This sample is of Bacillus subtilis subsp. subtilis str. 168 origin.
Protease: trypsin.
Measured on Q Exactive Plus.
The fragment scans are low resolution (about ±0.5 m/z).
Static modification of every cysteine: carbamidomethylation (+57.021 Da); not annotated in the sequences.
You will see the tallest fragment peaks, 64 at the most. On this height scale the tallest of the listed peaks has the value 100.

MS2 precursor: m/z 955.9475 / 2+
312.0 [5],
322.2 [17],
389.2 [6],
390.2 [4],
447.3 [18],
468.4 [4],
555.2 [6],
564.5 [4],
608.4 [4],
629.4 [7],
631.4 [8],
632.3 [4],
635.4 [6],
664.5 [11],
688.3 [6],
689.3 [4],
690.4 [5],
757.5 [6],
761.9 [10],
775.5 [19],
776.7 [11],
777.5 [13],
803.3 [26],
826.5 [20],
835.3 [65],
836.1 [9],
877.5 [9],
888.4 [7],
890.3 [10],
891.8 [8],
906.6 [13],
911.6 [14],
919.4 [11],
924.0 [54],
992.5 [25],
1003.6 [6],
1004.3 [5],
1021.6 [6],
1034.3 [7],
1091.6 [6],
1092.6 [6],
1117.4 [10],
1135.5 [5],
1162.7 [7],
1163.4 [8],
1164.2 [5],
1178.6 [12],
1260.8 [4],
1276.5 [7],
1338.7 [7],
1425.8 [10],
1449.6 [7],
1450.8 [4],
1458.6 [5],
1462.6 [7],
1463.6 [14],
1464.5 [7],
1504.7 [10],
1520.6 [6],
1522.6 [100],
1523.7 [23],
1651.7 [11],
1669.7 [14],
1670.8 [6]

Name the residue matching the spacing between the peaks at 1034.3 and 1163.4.
Between the peaks lies a gap of 129.1, matching glutamate (E), for which the residue mass is 129.0.

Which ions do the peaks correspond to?
389.2: b3 | 468.4: b4-H2O | 555.2: b5-H2O | 635.4: y5 | 761.9: y13++ | 803.3: b7-NH3 | 826.5: y14-H2O++ | 835.3: y14++ | 877.5: y7 | 919.4: b8 | 992.5: y8 | 1034.3: b9 | 1091.6: y9 | 1135.5: a10 | 1163.4: b10 | 1178.6: y10 | 1276.5: b11 | 1338.7: y11 | 1425.8: y12 | 1504.7: y13-H2O | 1522.6: y13 | 1523.7: y13 isotope | 1651.7: b14 | 1669.7: y14 | 1670.8: y14 isotope

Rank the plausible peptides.
1. IQM(+15.99)PSCSVDELM(+15.99)EVIK (99%)